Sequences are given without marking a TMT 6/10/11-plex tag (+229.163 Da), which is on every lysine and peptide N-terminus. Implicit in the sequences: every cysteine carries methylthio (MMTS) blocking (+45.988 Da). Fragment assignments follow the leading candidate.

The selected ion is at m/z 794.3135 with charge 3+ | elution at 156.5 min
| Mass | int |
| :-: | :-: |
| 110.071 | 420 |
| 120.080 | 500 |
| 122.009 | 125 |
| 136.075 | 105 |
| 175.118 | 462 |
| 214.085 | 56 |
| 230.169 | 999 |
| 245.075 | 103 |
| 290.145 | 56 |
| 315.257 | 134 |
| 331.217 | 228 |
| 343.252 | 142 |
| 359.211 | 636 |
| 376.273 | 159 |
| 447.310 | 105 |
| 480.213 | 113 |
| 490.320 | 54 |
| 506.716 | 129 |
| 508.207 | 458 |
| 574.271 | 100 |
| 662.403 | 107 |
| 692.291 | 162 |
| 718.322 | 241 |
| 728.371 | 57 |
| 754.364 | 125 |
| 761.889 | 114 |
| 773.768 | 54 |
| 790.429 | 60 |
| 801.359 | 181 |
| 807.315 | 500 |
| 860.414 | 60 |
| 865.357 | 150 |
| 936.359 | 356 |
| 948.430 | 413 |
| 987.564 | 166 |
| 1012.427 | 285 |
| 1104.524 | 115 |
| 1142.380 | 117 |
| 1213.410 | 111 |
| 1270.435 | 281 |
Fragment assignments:
230.17 → intact tag
359.21 → b1
120.08 → imm(F)
807.32 → b5
175.12 → y1
508.21 → b2
110.07 → imm(H)
948.43 → y8-CH4SO
936.36 → b6
1012.43 → y8
1270.44 → b10
718.32 → y6
331.22 → a1
801.36 → y7-CH4SO
692.29 → b4
865.36 → y7
506.72 → y8++
1142.38 → b8
480.21 → a2
1213.41 → b9
245.08 → int(DE)
574.27 → y4
290.15 → y2
ID: ECPSDECGAGVFM[Oxidation]GSHFDR [99%]
Bonds covered: 14 of 18
Observed mass: 2379.919 Da

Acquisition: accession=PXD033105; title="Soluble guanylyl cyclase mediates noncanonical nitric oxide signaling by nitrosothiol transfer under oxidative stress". The study's record names Mus musculus and Rattus norvegicus. The proteins were cleaved with trypsin. The data come from Q Exactive HF.